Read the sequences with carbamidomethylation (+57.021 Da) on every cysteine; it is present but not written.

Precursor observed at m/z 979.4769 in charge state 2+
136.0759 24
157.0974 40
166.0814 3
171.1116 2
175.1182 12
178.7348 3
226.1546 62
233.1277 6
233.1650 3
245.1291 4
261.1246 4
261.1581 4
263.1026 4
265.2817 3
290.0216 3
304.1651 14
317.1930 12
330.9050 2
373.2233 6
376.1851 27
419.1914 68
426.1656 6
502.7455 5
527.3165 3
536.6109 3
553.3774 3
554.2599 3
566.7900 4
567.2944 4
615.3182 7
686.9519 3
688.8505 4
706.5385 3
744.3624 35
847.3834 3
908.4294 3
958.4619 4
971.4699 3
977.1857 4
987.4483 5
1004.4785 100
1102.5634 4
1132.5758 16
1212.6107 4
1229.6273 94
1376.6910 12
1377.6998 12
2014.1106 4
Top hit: (carb)-LFDYFPKPYPNSEAAR
Assignment confidence: 99%
Lower-ranked matches: -
Mods: carbamylation on the N-terminus; Precursor error: +1.1 ppm; Share of listed intensity explained: 85%; Cleavages seen: 10 of 15; Species: Homo sapiens; Precursor neutral mass: 1956.939 Da
Assignments: 136.0759 (Imm-Y), 157.0974 (b1), 175.1182 (y1), 226.1546 (internal PK), 233.1277 (internal PY-CO), 245.1291 (internal FP), 261.1246 (internal PY), 263.1026 (internal FD), 304.1651 (b2), 317.1930 (y3), 373.2233 (internal FPK), 419.1914 (b3), 426.1656 (internal FDY), 502.7455 (y9^2), 566.7900 (y10^2), 567.2944 (y10^2 M+1), 615.3182 (y11^2), 688.8505 (y12^2), 744.3624 (y7), 987.4483 (y9-NH3), 1004.4785 (y9), 1132.5758 (y10), 1229.6273 (y11), 1376.6910 (y12), 1377.6998 (y12 M+1)

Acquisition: The biological source of the sample is Homo sapiens. Experimental condition: material: lung tissue; clinical group: lung squamous cell carcinoma tumor; method: label-free LC-MS/MS, Q Exactive, basic reversed-phase fractionation; fraction: bRPLC fraction 04. Digestion enzyme: trypsin. These are HCD spectra.